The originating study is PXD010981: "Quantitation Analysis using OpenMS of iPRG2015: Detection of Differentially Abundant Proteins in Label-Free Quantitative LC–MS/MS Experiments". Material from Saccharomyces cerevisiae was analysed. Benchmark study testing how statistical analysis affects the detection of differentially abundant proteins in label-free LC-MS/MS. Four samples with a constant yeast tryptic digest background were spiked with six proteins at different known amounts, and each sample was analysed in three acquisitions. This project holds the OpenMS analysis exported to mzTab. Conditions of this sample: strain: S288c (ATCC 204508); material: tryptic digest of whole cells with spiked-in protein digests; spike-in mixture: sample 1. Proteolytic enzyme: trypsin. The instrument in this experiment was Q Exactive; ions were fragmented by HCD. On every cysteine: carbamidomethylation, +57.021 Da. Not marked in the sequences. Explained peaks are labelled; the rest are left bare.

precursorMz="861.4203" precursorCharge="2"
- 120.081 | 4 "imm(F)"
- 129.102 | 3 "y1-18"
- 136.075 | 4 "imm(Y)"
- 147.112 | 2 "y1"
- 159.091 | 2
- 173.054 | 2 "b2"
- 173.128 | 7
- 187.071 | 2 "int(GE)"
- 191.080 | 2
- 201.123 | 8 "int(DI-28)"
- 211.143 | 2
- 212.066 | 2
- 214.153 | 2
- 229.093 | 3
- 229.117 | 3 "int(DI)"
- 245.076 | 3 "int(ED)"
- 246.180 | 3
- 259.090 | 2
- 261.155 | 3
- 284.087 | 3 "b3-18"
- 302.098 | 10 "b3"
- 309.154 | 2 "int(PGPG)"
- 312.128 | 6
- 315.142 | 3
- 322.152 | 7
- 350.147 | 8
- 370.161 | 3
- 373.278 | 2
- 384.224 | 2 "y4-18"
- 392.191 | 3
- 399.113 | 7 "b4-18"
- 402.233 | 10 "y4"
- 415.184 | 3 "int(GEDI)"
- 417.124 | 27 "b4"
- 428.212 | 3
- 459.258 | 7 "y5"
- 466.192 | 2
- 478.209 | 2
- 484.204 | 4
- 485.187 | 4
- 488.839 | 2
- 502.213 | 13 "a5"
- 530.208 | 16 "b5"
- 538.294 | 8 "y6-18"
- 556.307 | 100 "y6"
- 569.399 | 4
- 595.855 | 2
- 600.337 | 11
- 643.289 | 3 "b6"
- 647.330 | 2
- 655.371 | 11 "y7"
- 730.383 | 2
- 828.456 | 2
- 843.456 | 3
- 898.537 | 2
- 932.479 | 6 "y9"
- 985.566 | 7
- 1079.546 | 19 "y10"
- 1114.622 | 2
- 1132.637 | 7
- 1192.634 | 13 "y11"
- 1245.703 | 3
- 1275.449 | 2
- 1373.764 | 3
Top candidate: DGEDIIFNYVPGPGTK
Assignment confidence: confident, 99%
Formula: C78H116N18O26
Mass error: -2.8 ppm
Share of listed intensity explained: 69%
Bonds covered: 11 of 15
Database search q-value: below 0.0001
Source protein: Exosome complex component CSL4 (CSL4, P53859)
Position in protein: 27-42
Neutral mass: 1720.826 Da